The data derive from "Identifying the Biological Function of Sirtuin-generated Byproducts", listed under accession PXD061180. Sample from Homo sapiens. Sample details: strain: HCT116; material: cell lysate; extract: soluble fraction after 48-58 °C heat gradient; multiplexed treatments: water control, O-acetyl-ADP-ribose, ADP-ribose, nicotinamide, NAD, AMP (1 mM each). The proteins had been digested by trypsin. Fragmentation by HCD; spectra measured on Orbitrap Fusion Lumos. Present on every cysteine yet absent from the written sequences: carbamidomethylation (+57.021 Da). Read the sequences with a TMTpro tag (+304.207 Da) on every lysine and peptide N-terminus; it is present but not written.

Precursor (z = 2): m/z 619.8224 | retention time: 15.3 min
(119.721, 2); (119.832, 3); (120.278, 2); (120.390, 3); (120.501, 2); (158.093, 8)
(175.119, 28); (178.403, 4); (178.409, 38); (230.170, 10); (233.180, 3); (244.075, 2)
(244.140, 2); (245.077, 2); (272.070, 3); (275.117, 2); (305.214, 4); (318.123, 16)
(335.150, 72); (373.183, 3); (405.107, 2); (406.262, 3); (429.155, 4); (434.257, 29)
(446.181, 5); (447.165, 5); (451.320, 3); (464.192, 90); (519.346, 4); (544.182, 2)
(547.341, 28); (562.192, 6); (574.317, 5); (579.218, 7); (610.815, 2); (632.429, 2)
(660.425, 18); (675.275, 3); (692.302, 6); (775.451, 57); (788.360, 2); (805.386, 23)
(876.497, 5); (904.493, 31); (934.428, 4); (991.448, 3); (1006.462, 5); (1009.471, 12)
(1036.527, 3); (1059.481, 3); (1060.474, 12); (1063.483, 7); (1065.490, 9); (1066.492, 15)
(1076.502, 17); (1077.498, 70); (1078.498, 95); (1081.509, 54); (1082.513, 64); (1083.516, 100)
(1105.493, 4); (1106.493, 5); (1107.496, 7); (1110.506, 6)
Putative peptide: EIIDECR
Certainty: firm, 99%
Theoretical neutral mass: 1237.6297 Da
Precursor mass error: +0.4 ppm
Matched intensity: 44%
Bonds covered: 6 of 6
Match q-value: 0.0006
Taxon: Homo sapiens
Residues whose order the peaks leave open: none
Peak assignments: y3 464.192, y2 335.150, b4 775.451, b5 904.493, b1 434.257, b2 547.341, y1 175.119, y6 805.386, b3 660.425, y2-NH3 318.123, y1-NH3 158.093, y4 579.218, y4-NH3 562.192, y5 692.302, y3-NH3 447.165, a5 876.497, y3-H2O 446.181, a2 519.346, whole tag 305.214, a1 406.262, y5-NH3 675.275, int DE 245.077, parent-H2O++ 610.815, a3 632.429, int DEC 405.107, y6-NH3 788.360